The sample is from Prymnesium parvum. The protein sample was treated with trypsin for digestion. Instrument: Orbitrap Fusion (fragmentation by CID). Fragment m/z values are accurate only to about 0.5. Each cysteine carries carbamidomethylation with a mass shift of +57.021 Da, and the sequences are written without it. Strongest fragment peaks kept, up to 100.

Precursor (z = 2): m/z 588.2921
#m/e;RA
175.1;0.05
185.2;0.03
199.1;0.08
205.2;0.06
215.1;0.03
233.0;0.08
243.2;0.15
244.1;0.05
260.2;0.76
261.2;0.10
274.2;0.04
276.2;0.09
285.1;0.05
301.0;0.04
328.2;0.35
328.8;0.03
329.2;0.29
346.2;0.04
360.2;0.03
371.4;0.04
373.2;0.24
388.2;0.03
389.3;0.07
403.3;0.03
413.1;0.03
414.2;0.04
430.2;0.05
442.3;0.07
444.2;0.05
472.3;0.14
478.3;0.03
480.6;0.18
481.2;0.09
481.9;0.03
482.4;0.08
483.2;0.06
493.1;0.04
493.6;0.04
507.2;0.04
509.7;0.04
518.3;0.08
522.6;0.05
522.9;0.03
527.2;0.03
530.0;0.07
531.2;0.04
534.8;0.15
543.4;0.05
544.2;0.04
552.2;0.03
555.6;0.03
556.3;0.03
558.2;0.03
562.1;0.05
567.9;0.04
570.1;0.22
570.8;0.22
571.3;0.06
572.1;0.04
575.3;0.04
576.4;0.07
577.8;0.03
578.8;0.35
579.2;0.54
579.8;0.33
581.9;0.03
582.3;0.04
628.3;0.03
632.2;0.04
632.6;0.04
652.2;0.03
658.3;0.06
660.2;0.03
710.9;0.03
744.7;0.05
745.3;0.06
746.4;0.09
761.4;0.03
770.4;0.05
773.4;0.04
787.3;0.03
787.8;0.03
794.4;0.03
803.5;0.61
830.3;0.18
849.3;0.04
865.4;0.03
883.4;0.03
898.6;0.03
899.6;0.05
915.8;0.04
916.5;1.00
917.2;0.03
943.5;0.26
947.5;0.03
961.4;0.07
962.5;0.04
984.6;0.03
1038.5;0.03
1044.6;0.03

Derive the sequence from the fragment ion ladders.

Neutral mass 1174.570 Da (precursor m/z 588.2921, 2+).

The y ladder begins at 19.018 (water plus a proton) and is read from the C-terminus:
y1 175.1: +156.1 = R
y2 276.2: +101.1 = T
y3 389.3: +113.1 = L/I
y4 518.3: +129.0 = E
y6 746.4: +228.1 = possibly D + L/I, or E + V, or M + P, or N + N (order not shown)
y7 803.5: +57.1 = G
y8 916.5: +113.0 = L/I
y9 1044.6: +128.1 = K/Q
Spacing between the final y ion and MH+: 131.0 = M

b ions in order from the N-terminus, measured from a proton (1.007):
b2 260.2: +259.2 = possibly C(+57.02) + V, or K/Q + M (order not shown)
b3 373.2: +113.0 = L/I
b4 430.2: +57.0 = G
b6 658.3: +228.1 = possibly D + L/I, or E + V, or M + P, or N + N (order not shown)
b7 787.3: +129.0 = E
MH+ minus water minus the last b ion: 370.3 = residues left unassigned

Putting the steps together: M(K/Q)LG{228.1}ELTR. This is not a full sequence. L = Leu or Ile.

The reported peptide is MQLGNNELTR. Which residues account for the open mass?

- NN: calculated 228.086, observed 228.1
Peptide mass: 1174.576 Da (calculated).

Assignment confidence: confident, 99%
Fragment matches: 175.1 [y1]; 243.2 [b2-NH3]; 260.2 [b2]; 276.2 [y2]; 373.2 [b3]; 389.3 [y3]; 430.2 [b4]; 518.3 [y4]; 579.2 [precursor-H2O++]; 658.3 [b6]; 746.4 [y6]; 770.4 [b7-NH3]; 787.3 [b7]; 803.5 [y7]; 883.4 [b8-NH3]; 916.5 [y8]; 1044.6 [y9]